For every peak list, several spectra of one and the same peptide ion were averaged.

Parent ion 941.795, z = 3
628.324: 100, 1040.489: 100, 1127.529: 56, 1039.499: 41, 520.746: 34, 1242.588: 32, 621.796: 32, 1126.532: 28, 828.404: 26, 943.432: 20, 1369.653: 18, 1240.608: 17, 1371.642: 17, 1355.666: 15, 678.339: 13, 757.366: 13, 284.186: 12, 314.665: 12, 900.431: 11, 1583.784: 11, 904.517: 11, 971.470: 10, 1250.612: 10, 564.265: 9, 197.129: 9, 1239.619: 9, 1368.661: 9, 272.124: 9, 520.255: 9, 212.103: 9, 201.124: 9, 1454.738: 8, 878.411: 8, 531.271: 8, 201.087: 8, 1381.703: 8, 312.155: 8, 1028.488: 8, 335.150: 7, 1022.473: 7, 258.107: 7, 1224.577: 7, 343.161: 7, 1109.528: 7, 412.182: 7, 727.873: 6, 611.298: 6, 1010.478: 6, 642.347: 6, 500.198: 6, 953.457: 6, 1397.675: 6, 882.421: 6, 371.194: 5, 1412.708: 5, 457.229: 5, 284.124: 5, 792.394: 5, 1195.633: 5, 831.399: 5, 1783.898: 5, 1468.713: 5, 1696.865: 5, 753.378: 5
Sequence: EALEKAEEAGVDLVEISPN[Deamidated]AEPPVC[Carbamidomethyl]R
Assignment confidence: 99%
Elemental formula: C120H195N31O45S; Backbone bonds with an ion: 17 of 25; Taxon: Escherichia coli
Identified fragments: 197.129 [int PV], 201.087 [b(2)], 201.124 [int IS], 258.107 [int EAG], 272.124 [int GVD], 284.124 [int PN[Deamidated]A], 314.665 [y(5)^2], 335.150 [y(2)], 343.161 [int AGVD], 457.229 [int DLVE], 520.746 [y(9)^2], 531.271 [y(4)], 611.298 [y(5)-NH3], 621.796 [b(12)^2], 628.324 [y(5)], 642.347 [b(6)], 678.339 [b(13)^2], 727.873 [b(14)^2], 753.378 [b(7)-H2O], 757.366 [y(6)], 792.394 [b(15)^2], 828.404 [y(7)], 882.421 [b(8)-H2O], 900.431 [b(8)], 943.432 [y(8)], 953.457 [b(9)-H2O], 971.470 [b(9)], 1010.478 [b(10)-H2O], 1022.473 [y(9)-H2O], 1028.488 [b(10)], 1040.489 [y(9)], 1224.577 [b(12)-H2O], 1240.608 [y(11)], 1242.588 [b(12)], 1355.666 [b(13)], 1369.653 [y(12)], 1454.738 [b(14)], 1468.713 [y(13)], 1583.784 [b(15)], 1696.865 [b(16)], 1783.898 [b(17)]

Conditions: The sample was obtained from Escherichia coli. Fragmentation technique: HCD.